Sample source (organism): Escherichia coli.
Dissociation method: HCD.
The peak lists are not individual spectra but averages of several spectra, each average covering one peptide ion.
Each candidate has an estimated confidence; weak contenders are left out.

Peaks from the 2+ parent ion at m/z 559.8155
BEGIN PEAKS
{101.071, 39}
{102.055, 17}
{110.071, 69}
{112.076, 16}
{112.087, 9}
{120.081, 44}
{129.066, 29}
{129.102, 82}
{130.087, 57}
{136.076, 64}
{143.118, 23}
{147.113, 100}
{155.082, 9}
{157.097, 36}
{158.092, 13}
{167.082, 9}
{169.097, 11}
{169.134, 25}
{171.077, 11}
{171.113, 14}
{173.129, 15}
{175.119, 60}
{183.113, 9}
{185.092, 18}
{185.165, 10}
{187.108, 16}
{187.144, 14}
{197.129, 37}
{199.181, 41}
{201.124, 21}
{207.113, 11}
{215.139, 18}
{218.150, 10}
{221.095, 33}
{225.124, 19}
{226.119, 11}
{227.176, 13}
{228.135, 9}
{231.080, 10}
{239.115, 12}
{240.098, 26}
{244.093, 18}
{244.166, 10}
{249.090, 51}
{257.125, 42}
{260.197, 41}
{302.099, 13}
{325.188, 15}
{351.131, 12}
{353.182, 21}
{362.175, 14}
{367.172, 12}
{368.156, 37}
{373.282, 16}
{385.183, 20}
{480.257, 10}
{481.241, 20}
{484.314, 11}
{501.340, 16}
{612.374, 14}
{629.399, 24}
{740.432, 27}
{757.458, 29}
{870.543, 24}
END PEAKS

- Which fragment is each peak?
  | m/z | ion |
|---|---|
| 101.071 | immonium Q |
| 129.102 | y1-H2O |
| 130.087 | y1-NH3 |
| 147.113 | y1 |
| 185.092 | b2-CH4SO |
| 221.095 | a2 |
| 231.080 | b2-H2O |
| 249.090 | b2 |
| 260.197 | y2 |
| 362.175 | b3 |
| 373.282 | y3 |
| 385.183 | QQQ internal |
| 484.314 | y4-NH3 |
| 501.340 | y4 |
| 612.374 | y5-NH3 |
| 629.399 | y5 |
| 740.432 | y6-NH3 |
| 757.458 | y6 |
| 870.543 | y7 |

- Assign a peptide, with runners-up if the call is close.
  M(+15.99)TLQQQIIK
Confidence: 0.99

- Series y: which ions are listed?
  y1, y2, y3, y4, y5, y6 and y7.

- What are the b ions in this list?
  b2 and b3.

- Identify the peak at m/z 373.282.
  That peak, m/z 373.282, is y3: the last 3 residues (IIK), charge 1+.

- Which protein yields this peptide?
  NH(3)-dependent NAD(+) synthetase (nadE, P18843), residues 1 to 9.